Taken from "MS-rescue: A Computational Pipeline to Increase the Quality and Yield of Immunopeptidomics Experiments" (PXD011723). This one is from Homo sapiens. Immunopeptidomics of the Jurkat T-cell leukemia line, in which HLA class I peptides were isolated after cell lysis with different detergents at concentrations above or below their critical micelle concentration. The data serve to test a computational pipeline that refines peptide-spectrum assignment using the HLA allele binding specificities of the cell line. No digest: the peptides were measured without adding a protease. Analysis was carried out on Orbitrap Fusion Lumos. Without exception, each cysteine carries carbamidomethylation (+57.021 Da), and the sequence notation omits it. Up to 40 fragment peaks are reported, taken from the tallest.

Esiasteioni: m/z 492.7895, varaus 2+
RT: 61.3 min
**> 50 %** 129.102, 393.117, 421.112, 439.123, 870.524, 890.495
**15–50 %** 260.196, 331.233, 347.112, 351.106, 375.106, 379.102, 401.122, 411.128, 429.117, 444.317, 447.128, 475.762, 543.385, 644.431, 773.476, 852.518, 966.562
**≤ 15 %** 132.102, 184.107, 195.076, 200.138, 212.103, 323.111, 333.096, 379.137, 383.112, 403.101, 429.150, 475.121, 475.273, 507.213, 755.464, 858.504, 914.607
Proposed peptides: {"NPETVLAKL": "confident, 99%"}
Modifications: none | Formula: C44H77N11O14 | Calculated mass: 983.5651 Da | Cleavages seen: 8 of 8 | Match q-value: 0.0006 | Species: Homo sapiens | Observed mass: 983.564 Da
Annotation:
  132.102 y1
  184.107 a2
  195.076 b2-NH3
  212.103 b2
  260.196 y2
  331.233 y3
  444.317 y4
  543.385 y5
  644.431 y6
  755.464 y7-H2O
  773.476 y7
  852.518 y8-H2O
  870.524 y8